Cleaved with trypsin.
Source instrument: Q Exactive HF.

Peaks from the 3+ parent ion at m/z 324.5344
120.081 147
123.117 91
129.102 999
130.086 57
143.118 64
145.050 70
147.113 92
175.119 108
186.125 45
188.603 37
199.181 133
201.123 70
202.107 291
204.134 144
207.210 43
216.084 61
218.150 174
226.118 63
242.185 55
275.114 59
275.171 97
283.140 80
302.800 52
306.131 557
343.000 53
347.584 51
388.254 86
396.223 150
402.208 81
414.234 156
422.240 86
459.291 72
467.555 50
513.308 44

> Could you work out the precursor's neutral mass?
The expression (m/z − 1.00728) × 3 evaluates to 970.581 Da.

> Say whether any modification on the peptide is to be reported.
No modifications to list.

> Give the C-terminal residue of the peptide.
It is lysine (K).

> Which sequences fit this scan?
#1 KVVDAAIGAK: 0.99

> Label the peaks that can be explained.
y1-H2O at 129.102; y2 at 218.150; y3 at 275.171; y1 at 147.113; y4 at 388.254; y5 at 459.291; y2-NH3 at 201.123; y1-NH3 at 130.086

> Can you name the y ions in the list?
y1, y2, y3, y4 and y5.

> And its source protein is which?
3-(3-hydroxy-phenyl)propionate hydroxylase (ABL_05491, A0A117E0Q1, Aspergillus niger), residues 270 to 279.

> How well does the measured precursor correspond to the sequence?
From the calculated m/z, 324.5343, an error of +0.2 ppm follows.

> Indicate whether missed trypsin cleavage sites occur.
Yes, 1; the enzyme did not cut after K1.